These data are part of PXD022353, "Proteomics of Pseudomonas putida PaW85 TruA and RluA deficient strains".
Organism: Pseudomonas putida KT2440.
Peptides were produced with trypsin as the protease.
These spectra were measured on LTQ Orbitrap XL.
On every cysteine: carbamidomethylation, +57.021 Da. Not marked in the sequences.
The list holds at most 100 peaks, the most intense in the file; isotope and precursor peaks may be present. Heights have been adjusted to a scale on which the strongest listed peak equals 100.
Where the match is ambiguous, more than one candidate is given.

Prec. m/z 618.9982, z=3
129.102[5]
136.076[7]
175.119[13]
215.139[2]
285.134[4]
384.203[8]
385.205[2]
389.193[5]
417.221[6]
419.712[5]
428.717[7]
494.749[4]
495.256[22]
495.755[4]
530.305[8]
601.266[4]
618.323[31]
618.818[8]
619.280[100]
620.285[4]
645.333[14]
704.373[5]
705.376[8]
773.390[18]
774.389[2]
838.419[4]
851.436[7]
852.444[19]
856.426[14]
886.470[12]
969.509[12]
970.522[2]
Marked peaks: 773.390 y7, 645.333 y6, 856.426 b8, 175.119 y1, 969.509 b9, 886.470 y8, 530.305 y5, 428.717 b8^2, 417.221 y4, 419.712 b8-H2O^2, 838.419 b8-H2O, 774.389 y7 M+1
Rank 1: RQELAGNSLLQDLGNAR
Confidence: 90%
Not ruled out: none close
Modified residues: none | Error: +1.1 ppm | Explained intensity: 32% | Bonds covered: 7 of 16 | Protein's organism: Pseudomonas putida | Order taken from the database: R1-S8, G14-A16